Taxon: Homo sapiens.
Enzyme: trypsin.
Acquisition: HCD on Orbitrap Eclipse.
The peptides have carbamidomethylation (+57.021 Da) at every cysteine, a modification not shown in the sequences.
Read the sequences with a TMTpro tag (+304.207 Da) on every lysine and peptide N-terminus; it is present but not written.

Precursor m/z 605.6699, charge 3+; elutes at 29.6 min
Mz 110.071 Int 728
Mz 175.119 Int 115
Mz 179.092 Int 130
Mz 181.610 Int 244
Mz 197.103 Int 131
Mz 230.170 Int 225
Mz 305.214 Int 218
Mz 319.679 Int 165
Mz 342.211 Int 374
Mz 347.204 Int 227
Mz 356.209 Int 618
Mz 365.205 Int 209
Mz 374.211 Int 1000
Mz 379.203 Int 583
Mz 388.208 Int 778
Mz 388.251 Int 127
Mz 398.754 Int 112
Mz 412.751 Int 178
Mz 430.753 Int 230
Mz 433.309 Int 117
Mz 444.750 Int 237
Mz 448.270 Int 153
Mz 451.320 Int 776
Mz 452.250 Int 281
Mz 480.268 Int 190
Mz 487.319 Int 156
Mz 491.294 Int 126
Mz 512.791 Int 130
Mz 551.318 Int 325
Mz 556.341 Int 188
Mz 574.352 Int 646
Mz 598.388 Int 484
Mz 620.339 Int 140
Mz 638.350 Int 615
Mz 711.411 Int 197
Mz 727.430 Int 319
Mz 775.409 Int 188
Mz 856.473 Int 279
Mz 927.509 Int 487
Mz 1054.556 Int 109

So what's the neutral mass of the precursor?
The value is 1813.988 Da, the product of (m/z − 1.00728) and 3.

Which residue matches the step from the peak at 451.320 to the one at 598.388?
Gap 147.068: phenylalanine (F), residue mass 147.068.

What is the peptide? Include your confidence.
* M[Oxidation]VSHLAEEFK (prob. 0.99)

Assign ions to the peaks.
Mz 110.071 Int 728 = immonium H
Mz 175.119 Int 115 = ?
Mz 179.092 Int 130 = ?
Mz 181.610 Int 244 = ?
Mz 197.103 Int 131 = ?
Mz 230.170 Int 225 = ?
Mz 305.214 Int 218 = whole tag
Mz 319.679 Int 165 = ?
Mz 342.211 Int 374 = ?
Mz 347.204 Int 227 = ?
Mz 356.209 Int 618 = ?
Mz 365.205 Int 209 = ?
Mz 374.211 Int 1000 = ?
Mz 379.203 Int 583 = b4-H2O++
Mz 388.208 Int 778 = b4++
Mz 388.251 Int 127 = ?
Mz 398.754 Int 112 = ?
Mz 412.751 Int 178 = ?
Mz 430.753 Int 230 = ?
Mz 433.309 Int 117 = y1-H2O
Mz 444.750 Int 237 = b5++
Mz 448.270 Int 153 = ?
Mz 451.320 Int 776 = y1
Mz 452.250 Int 281 = b1
Mz 480.268 Int 190 = b6++
Mz 487.319 Int 156 = b2-CH4SO
Mz 491.294 Int 126 = ?
Mz 512.791 Int 130 = ?
Mz 551.318 Int 325 = b2
Mz 556.341 Int 188 = ?
Mz 574.352 Int 646 = b3-CH4SO
Mz 598.388 Int 484 = y2
Mz 620.339 Int 140 = b3-H2O
Mz 638.350 Int 615 = b3
Mz 711.411 Int 197 = b4-CH4SO
Mz 727.430 Int 319 = y3
Mz 775.409 Int 188 = b4
Mz 856.473 Int 279 = y4
Mz 927.509 Int 487 = y5
Mz 1054.556 Int 109 = ?

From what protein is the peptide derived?
Heat shock-related 70 kDa protein 2 (HSPA2, P54652), residues 240 to 249.